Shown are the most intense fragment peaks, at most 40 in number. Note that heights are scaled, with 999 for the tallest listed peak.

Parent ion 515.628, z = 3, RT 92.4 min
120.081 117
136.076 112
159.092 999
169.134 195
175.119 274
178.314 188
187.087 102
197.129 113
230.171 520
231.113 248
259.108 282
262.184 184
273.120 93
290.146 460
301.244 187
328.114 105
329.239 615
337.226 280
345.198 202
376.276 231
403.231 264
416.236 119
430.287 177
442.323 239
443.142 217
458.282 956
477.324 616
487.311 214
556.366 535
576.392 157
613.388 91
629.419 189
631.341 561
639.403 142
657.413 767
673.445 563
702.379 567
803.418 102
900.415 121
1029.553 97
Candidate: (tmt)-VINTWADIIN(deam)R [near certain, 99%]
PTMs: a TMT 6/10/11-plex tag on the N-terminus and deamidation on N10; Formula: C67[13C]4H114N17[15N]O20; Calculated mass: 1543.8561 Da; Intensity explained: 53%; Bonds covered: 10 of 10; From protein: Photosystem II protein D1 (psbA, P83755); Observed mass: 1543.862 Da
Ion assignments:
175.119	y1
290.146	y2
403.231	y3
631.341	y5
702.379	y6
329.239	b1
442.323	b2
556.366	b3
657.413	b4
1029.553	b7
273.120	y2-NH3
639.403	b4-H2O
301.244	a1
629.419	a4
159.092	immonium W
230.171	intact tag

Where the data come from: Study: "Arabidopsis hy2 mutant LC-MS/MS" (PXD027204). Derived from Arabidopsis thaliana. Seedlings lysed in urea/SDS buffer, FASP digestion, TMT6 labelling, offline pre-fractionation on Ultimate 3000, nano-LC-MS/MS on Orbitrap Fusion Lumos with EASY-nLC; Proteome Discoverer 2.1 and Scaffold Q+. Experimental condition: strain: Col-4; material: seedlings; genotype: wild type; medium: half-strength Murashige and Skoog, 1% sucrose, agar; fraction: 5. The digestion used trypsin. Fragmentation by HCD; spectra measured on Orbitrap Fusion Lumos.